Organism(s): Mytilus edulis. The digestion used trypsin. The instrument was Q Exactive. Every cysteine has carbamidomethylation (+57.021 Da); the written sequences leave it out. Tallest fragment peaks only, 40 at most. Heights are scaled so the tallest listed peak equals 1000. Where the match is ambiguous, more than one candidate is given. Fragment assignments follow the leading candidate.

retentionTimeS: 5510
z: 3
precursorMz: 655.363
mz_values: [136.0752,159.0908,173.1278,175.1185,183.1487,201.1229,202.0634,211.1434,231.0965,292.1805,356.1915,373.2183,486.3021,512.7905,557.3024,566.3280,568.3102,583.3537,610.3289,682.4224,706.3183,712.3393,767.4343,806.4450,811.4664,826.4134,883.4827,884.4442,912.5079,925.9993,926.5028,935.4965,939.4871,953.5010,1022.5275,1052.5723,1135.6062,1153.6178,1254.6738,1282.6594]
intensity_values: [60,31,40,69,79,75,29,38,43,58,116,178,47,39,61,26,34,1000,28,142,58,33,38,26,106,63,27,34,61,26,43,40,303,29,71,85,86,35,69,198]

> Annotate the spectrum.
y1 +R = 175.1185, y3 +PT = 373.2183, y4 +L = 486.3021, y5 +P = 583.3537, y5++ = 292.1805, y6 +V = 682.4224, y7 +E = 811.4664, y8 +T = 912.5079, y17++ = 925.9993, b2 +LS = 201.1229, b5 +EAR = 557.3024, b7 +PI = 767.4343, b9 +GD = 939.4871, b10 +L = 1052.5723, b11 +T = 1153.6178, b12 +E = 1282.6594, y3-NH3 = 356.1915, y5-NH3 = 566.3280, b8-H2O = 806.4450, b11-H2O = 1135.6062, b11-H2O++ = 568.3102, a2 = 173.1278, internal PI-CO = 183.1487, internal PI = 211.1434, internal TE = 231.0965, y17++ isotope = 926.5028

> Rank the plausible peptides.
LSEARPIGDLTEVPLPTR
How sure: 99%